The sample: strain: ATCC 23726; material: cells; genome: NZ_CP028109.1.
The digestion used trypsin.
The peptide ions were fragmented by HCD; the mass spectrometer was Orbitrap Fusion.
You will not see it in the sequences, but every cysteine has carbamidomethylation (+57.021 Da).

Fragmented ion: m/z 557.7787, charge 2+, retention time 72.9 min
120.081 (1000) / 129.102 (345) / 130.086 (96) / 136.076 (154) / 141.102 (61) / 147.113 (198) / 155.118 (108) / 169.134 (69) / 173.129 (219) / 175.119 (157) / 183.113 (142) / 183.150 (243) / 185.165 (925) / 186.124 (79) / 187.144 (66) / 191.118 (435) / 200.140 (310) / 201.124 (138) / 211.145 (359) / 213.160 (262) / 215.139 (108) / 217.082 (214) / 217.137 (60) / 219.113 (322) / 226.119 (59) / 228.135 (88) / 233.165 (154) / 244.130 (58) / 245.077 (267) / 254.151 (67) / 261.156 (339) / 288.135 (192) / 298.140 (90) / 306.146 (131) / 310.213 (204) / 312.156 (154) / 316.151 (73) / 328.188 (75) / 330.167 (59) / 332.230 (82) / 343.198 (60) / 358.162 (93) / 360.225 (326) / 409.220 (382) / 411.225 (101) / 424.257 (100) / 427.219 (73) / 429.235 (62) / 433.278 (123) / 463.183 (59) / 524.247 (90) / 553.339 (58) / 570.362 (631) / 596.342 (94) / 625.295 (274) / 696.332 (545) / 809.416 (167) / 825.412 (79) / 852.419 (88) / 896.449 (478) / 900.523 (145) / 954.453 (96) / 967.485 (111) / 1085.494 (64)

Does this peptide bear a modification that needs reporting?
No reportable modification.

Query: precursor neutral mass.
Neutral mass: 1113.543 Da; formula: (m/z − 1.00728) × 2.

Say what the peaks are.
175.119 is y1 +R, 409.220 is y3 +SF, 524.247 is y4 +D, 625.295 is y5 +T, 696.332 is y6 +A, 809.416 is y7 +L, 896.449 is y8 +S, 967.485 is y9 +A, 219.113 is b2 +FA, 306.146 is b3 +S, 288.135 is b3-H2O, 191.118 is a2, 343.198 is int ASLA, 120.081 is imm F

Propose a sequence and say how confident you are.
FASLATDSFR
Reliability: near certain
Probable co-eluting peptide: NLDELMENDYTGKK, charge 3, m/z 557.26; its peaks: 147.113 is y1, 228.135 is b2, 332.230 is y3, 433.278 is y4, 596.342 is y5, 825.412 is y7, 954.453 is y8, 1085.494 is y9